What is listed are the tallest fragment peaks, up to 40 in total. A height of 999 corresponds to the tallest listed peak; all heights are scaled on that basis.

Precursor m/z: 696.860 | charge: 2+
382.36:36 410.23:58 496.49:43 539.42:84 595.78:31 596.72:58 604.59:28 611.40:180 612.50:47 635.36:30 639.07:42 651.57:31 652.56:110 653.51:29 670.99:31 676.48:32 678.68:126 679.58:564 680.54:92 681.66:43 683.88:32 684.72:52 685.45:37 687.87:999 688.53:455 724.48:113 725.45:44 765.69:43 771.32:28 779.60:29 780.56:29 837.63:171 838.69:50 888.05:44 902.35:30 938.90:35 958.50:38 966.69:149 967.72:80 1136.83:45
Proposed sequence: QQGLELLDSFSR (prob. 0.99)
Mods: none; Calculated monoisotopic mass: 1391.7045 Da; Matched intensity: 53%; Backbone bonds with an ion: 6 of 11; Order taken from the database: G3-L4, S9-R12
Fragment matches: y4 496.49, y5 611.40, y6 724.48, y7 837.63, y8 966.69, y10 1136.83, b5-17 539.42, b6-18 651.57, b6-17 652.56, b7-17 765.69, precursor-18^2 687.87, y5 isotope 612.50, b6-17 isotope 653.51, y6 isotope 725.45, y7 isotope 838.69, y8 isotope 967.72

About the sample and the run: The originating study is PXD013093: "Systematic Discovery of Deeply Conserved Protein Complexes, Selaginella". This sample is of Selaginella moellendorffii origin. Conditions of this sample: run type: fraction series; material: green tissue; extract: native protein extract, size exclusion chromatography; fraction: SEC fraction 03. Digestion of the proteins employed trypsin. Spectrometer: Orbitrap Fusion Lumos. Fragment masses are of low resolution, good to about 0.5 m/z.